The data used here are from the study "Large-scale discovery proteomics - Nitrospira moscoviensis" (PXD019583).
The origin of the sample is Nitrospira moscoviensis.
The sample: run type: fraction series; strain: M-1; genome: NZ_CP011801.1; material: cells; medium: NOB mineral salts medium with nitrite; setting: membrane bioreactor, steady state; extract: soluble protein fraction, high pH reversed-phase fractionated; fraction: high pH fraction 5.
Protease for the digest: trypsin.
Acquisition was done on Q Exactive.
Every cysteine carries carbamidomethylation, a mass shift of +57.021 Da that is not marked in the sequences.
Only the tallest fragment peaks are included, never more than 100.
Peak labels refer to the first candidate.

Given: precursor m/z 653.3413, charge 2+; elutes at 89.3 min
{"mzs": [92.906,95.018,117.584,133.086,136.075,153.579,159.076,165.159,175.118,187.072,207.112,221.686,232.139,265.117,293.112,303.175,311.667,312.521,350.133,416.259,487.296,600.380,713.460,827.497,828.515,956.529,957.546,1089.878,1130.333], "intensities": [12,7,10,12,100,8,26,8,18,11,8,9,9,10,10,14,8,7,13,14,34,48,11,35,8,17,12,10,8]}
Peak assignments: 136.08 is immonium Y, 159.08 is a(2), 175.12 is y(1), 187.07 is b(2), 232.14 is y(2), 265.12 is int(YE-CO), 293.11 is int(YE), 303.18 is y(3), 350.13 is b(3), 416.26 is y(4), 487.30 is y(5), 600.38 is y(6), 713.46 is y(7), 827.50 is y(8)
Peptide: DAYENLLALAGR
Estimated confidence: firm
PTMs: none
Precursor error: -3.4 ppm
Cleavages seen: 10 of 11
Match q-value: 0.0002
Protein: Uncharacterized protein (NITMOv2_2443, A0A0K2GD21)
Residues: 44-55
Residues whose order the peaks leave open: D1-A2